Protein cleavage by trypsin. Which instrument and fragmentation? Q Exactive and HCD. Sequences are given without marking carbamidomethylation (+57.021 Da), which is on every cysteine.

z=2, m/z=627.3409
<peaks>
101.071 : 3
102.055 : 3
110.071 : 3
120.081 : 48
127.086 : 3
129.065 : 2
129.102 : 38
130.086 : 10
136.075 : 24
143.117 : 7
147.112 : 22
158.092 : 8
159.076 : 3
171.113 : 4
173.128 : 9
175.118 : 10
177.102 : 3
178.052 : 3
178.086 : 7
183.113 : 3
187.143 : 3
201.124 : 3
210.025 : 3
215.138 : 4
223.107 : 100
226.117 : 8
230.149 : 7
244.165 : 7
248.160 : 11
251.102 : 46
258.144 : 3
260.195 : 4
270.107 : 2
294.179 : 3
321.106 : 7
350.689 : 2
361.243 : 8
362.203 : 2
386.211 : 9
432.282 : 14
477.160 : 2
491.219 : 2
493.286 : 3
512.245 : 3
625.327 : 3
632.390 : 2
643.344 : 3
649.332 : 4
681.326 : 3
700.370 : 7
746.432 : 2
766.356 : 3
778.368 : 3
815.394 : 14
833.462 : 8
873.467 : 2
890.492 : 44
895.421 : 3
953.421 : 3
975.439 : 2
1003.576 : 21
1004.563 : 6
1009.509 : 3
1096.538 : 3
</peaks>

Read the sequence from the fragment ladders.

Precursor m/z 627.3409, charge 2+, neutral mass 1252.667 Da.

y series, reading in from the C-terminus, initial value water plus a proton (19.018):
y1 147.112: +128.094 = K
y2 248.160: +101.048 = T
y3 361.243: +113.083 = L/I
y4 432.282: +71.039 = A
y6 632.390: +200.108 = possibly L/I + S, or T + V (order not shown)
y7 746.432: +114.042 = N
y8 833.462: +87.030 = S
y9 890.492: +57.030 = G
y10 1003.576: +113.084 = L/I
Remaining mass between the last y ion and MH+: 250.10 = possibly S + Y (order not shown)

Partial sequence: <gap 250.10>LGSN<gap 200.108>ALTK. L is written for L/I.

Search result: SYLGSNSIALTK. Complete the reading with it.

250.10: SY, 250.095 by calculation
200.108: SI, 200.116 by calculation
Whole peptide: calculated 1252.666 Da, measured 1252.667.

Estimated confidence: near certain, 99%
Marked peaks:
- 129.102: y1-H2O+
- 130.086: y1-NH3+
- 136.075: imm. Y
- 143.117: LG-CO internal
- 147.112: y1+
- 171.113: LG internal
- 173.128: SI-CO internal
- 183.113: SI-H2O internal
- 187.143: LT-CO internal
- 201.124: SI internal
- 215.138: LT internal
- 223.107: a2+
- 230.149: y2-H2O+
- 248.160: y2+
- 251.102: b2+
- 258.144: LGS internal
- 361.243: y3+
- 432.282: y4+
- 493.286: y10-H2O++
- 632.390: y6+
- 746.432: y7+
- 833.462: y8+
- 873.467: y9-NH3+
- 890.492: y9+
- 1003.576: y10+